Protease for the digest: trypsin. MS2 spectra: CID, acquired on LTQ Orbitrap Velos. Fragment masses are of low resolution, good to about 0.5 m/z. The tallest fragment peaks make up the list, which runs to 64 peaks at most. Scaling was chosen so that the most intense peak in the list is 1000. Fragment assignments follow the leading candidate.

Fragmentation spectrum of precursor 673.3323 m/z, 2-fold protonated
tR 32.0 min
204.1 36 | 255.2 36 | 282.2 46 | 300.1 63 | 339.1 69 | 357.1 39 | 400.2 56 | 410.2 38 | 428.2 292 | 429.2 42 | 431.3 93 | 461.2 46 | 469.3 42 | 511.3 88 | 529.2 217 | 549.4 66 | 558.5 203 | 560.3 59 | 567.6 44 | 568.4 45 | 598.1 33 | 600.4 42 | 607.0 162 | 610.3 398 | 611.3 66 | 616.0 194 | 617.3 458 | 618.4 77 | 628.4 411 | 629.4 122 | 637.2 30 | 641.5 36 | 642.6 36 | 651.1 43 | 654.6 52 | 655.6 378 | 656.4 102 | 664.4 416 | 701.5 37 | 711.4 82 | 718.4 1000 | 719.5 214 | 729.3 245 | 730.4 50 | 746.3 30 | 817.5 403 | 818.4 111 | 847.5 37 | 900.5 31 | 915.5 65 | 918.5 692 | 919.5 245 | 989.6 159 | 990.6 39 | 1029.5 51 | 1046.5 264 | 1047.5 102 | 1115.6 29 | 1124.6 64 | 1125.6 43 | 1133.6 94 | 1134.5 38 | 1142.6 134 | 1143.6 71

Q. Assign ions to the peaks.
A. 204.1: y2+ +GK; 431.3: y4+ +NI; 560.3: y5+ +E; 617.3: y6+ +G; 718.4: y7+ +T; 817.5: y8+ +V; 918.5: y9+ +T; 989.6: y10+ +A; 1046.5: y11+ +G; 1133.6: y12+ +S; 616.0: y13++ +P; 300.1: b3+ +DPS; 357.1: b4+ +G; 428.2: b5+ +A; 529.2: b6+ +T; 628.4: b7+ +V; 729.3: b8+ +T; 915.5: b10+ +GE; 1142.6: b12+ +NI; 900.5: y9-H2O+; 1115.6: y12-H2O+; 558.5: y12-H2O++; 607.0: y13-H2O++; 282.2: b3-H2O+; 339.1: b4-H2O+; 410.2: b5-H2O+; 511.3: b6-H2O+; 610.3: b7-H2O+; 711.4: b8-H2O+; 1124.6: b12-H2O+; 400.2: a5+; 664.4: p-H2O++; 429.2: b5+ 13C; 611.3: b7-H2O+ 13C; 618.4: y6+ 13C; 629.4: b7+ 13C; 719.5: y7+ 13C; 730.4: b8+ 13C; 818.4: y8+ 13C; 919.5: y9+ 13C; 990.6: y10+ 13C; 1047.5: y11+ 13C; 1134.5: y12+ 13C; 1143.6: b12+ 13C

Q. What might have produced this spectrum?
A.
* DPSGATVTGENIGK [99%]

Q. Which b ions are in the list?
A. b3, b4, b5, b6, b7, b8, b10 and b12.

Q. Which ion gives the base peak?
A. The annotation at m/z 718.4 is y7+, which stands for the last 7 residues (TGENIGK), charge 1+.

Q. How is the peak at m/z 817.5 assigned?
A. You are looking at y8+ at m/z 817.5, which corresponds to the last 8 residues (VTGENIGK), charge 1+.

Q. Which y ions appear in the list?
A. y2, y4, y5, y6, y7, y8, y9, y10, y11, y12 and y13.